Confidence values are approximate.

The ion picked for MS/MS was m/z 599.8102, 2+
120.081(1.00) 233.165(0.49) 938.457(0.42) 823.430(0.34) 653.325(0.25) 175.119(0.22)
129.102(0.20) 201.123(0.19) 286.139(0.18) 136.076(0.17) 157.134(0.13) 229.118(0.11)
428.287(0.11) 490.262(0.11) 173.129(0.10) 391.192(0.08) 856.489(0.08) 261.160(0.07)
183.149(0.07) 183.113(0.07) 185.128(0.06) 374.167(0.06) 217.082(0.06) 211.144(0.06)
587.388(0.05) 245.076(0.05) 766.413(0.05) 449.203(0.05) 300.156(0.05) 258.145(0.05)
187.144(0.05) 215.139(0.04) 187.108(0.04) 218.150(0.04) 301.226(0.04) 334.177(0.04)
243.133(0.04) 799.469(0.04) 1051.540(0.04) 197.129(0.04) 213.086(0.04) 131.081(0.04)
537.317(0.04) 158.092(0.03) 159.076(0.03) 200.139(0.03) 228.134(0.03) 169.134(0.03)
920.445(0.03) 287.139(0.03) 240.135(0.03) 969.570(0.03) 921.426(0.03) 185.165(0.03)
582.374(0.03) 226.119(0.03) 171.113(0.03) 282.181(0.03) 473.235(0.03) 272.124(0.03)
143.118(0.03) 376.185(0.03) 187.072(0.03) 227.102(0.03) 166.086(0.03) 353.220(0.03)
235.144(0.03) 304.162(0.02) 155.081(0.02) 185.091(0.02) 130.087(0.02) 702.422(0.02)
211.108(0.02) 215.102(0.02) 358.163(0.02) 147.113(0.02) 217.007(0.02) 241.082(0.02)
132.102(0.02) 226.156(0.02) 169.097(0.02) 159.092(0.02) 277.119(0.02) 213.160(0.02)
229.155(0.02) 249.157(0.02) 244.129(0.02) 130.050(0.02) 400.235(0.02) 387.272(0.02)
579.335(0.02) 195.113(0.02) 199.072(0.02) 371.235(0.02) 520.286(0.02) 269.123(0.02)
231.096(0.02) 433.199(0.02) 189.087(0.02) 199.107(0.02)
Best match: FLDGLYVSER
Probability: 99%
Calculated mass: 1197.6030 Da
Precursor error: +2.4 ppm
Cleavages seen: 9 of 9
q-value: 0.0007
Observed mass: 1197.606 Da
Order taken from the database: none
Ions assigned: 175.119 is y1 | 304.162 is y2 | 391.192 is y3 | 490.262 is y4 | 653.325 is y5 | 766.413 is y6 | 823.430 is y7 | 938.457 is y8 | 1051.540 is y9 | 261.160 is b2 | 376.185 is b3 | 158.092 is y1-NH3 | 374.167 is y3-NH3 | 473.235 is y4-NH3 | 920.445 is y8-H2O | 921.426 is y8-NH3 | 233.165 is a2 | 143.118 is internal-GL-CO | 169.097 is internal-VS-H2O | 171.113 is internal-GL | 187.108 is internal-VS | 189.087 is internal-SE-CO | 199.072 is internal-SE-H2O | 201.123 is internal-LD-CO | 217.082 is internal-SE | 229.118 is internal-LD | 286.139 is internal-LDG | 334.177 is internal-GLY | 449.203 is internal-DGLY | 120.081 is Imm-F | 136.076 is Imm-Y

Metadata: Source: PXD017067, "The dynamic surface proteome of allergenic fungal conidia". Experimental condition: organism: Alternaria alternata; material: resting conidia. The proteins had been digested by trypsin. Spectra from Q Exactive.